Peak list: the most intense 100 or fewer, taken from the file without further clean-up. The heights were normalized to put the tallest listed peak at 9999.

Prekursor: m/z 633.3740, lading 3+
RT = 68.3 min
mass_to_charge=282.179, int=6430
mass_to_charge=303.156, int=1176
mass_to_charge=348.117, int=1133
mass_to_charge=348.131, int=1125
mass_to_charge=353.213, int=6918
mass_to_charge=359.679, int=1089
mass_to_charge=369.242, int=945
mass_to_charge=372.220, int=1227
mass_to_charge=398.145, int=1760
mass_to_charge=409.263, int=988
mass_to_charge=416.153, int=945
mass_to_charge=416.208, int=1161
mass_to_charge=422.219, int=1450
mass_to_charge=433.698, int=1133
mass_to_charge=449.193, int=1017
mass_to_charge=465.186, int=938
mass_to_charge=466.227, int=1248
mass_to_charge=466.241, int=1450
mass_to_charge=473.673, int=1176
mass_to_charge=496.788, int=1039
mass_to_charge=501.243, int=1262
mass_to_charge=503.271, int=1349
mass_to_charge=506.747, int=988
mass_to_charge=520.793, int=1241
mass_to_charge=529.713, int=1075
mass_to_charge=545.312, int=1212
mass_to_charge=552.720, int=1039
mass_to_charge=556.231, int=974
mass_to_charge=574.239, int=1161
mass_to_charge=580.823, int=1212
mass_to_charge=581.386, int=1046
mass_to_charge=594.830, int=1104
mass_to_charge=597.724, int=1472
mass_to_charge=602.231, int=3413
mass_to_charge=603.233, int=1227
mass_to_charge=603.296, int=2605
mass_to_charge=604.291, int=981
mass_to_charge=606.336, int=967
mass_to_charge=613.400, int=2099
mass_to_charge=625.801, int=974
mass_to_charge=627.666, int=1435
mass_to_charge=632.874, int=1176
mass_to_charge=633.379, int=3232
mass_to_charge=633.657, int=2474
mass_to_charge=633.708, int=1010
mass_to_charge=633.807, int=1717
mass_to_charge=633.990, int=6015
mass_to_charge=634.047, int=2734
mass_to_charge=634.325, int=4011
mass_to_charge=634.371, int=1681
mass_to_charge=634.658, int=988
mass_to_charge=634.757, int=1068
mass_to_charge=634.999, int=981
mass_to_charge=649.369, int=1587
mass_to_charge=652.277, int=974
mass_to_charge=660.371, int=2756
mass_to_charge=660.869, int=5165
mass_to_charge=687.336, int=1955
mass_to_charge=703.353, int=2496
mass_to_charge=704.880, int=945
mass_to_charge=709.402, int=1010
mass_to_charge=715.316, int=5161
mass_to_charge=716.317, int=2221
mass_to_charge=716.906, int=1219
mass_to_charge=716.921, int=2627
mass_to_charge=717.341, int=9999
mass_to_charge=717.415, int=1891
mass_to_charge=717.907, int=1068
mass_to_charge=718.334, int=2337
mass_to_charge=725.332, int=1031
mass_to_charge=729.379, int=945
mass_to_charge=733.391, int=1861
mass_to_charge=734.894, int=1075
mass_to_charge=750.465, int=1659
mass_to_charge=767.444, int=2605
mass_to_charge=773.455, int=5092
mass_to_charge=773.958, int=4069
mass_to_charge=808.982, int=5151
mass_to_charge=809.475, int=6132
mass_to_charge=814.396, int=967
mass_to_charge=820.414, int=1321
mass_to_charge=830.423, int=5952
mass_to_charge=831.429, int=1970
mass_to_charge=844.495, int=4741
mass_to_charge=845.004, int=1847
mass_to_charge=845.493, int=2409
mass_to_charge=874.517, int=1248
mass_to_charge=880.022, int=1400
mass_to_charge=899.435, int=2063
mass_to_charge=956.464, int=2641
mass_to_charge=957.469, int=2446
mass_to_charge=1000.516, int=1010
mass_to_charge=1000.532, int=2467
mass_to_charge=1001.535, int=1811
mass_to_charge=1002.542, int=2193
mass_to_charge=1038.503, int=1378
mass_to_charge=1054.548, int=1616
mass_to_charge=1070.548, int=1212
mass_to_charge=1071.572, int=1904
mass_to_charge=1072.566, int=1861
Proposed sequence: [Delta:H(2)C(2)]-LAAAILGGVDQIHIKPGAK
Chance of being right: 0.90
Calculated monoisotopic mass: 1897.1149 Da; Share of listed intensity explained: 25%; Backbone bonds with an ion: 9 of 18; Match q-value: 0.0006; Protein: rRNA 2'-O-methyltransferase fibrillarin (FBL, P22087); Observed mass: 1897.100 Da
What each peak is:
b(3)	282.179
b(4)	353.213
y(4)	372.220
y(10)-NH3^2	545.312
y(11)-NH3^2	594.830
y(6)	613.400
prec^3	633.379
prec^3 isotope	633.708
y(13)^2	660.371
y(14)^2	716.921
y(7)	750.465
y(15)^2	773.455
y(15)^2 isotope	773.958
y(16)^2	808.982
y(17)^2	844.495
y(17)^2 isotope	845.004
y(18)^2	880.022

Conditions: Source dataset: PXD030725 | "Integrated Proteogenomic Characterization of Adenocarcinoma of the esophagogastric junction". Derived from Homo sapiens. Recorded for this sample: material: esophagogastric junction tissue. Digestion of the proteins employed trypsin. The data come from autoflex.